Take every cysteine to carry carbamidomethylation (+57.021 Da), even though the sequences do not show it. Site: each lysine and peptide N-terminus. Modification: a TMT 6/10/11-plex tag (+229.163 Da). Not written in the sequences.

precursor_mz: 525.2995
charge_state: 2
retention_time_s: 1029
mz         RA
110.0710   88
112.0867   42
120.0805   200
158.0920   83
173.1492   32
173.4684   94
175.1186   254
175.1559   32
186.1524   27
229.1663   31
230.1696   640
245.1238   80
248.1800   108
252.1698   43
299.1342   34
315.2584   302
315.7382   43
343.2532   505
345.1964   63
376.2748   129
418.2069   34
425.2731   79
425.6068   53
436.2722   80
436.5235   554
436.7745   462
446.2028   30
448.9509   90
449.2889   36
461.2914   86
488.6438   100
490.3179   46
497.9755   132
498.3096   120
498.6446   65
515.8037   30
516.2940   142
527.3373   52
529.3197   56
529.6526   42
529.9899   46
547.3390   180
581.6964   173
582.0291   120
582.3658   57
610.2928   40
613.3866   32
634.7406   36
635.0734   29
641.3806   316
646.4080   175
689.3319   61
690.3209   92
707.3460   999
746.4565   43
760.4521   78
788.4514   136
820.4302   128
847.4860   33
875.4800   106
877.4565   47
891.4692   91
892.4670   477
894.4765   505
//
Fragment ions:
| m/z | ion |
|---|---|
| 112.09 | immonium R-NH3 |
| 120.08 | immonium F |
| 158.09 | y1-NH3 |
| 175.12 | y1 |
| 230.17 | whole tag |
| 245.12 | y2-NH3 |
| 299.13 | internal PSN |
| 315.26 | a1 |
| 343.25 | b1 |
| 446.20 | internal PSNF |
| 516.29 | prec-H2O²⁺ |
| 527.34 | b3 |
| 610.29 | y5 |
| 613.39 | a4 |
| 641.38 | b4 |
| 689.33 | y6-H2O |
| 690.32 | y6-NH3 |
| 707.35 | y6 |
| 760.45 | a5 |
| 788.45 | b5 |
| 847.49 | a6 |
| 875.48 | b6 |
Sequences that fit:
  LPSNFSR | firm
Modified residues: only the fixed ones | Chemical formula: C44[13C]4H77N12[15N]O13 | Share of listed intensity explained: 47% | Bond coverage: 6 of 6 | Protein match: Uncharacterized protein (CTHT_0054310, G0SBP5) | Observed mass: 1048.584 Da

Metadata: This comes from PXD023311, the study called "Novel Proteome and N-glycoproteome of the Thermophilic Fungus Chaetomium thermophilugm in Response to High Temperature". The sample material stems from Thermochaetoides thermophila. Sample conditions: strain: CGMCC 3.17990; material: mycelium; medium: CCM medium; time: 3 days growth; temperature: 30, 50 and 55 °C mixed in one TMT set; fraction: 10. Protein digestion was performed with trypsin. Spectra were acquired by HCD fragmentation; the instrument was Q Exactive Plus.